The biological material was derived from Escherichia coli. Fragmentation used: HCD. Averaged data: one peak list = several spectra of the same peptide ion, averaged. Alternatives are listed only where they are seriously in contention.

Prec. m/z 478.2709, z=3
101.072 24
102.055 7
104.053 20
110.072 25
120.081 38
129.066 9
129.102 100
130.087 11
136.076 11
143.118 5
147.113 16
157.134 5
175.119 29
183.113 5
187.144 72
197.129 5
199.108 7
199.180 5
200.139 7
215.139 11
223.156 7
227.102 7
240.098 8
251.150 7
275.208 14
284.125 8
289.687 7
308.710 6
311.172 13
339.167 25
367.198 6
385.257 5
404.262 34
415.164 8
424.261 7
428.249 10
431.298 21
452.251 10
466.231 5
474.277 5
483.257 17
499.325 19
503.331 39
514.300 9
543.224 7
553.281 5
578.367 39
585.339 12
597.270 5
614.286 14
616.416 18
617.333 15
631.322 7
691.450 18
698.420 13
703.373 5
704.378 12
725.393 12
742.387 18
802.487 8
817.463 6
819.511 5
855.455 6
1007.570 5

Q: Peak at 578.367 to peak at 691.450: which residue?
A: Observed difference: 113.083. Matching residue: leucine or isoleucine (L/I). Residue mass: 113.084.

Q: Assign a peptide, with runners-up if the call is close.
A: {"KAPEGMQIFGVKK": "confident, 99%"}

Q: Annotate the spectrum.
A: 129.102 is y1-H2O; 578.367 is y5; 120.081 is immonium F; 101.072 is immonium Q; 431.298 is y4; 104.053 is immonium M; 691.450 is y6; 483.257 is b5; 147.113 is y1; 617.333 is y11(2+); 275.208 is y2; 130.087 is y1-NH3; 415.164 is int(PEGM); 284.125 is int(PEG); 802.487 is y7-NH3; 289.687 is y5(2+); 543.224 is int(PEGMQ); 102.055 is immonium E; 200.139 is b2; 1007.570 is y9; 819.511 is y7; 466.231 is b5-NH3; 183.113 is b2-NH3; 597.270 is b6-NH3

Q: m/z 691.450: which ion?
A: m/z 691.450 represents y6, namely the last 6 residues (IFGVKK), charge 1+.

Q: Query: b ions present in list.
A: b2 and b5.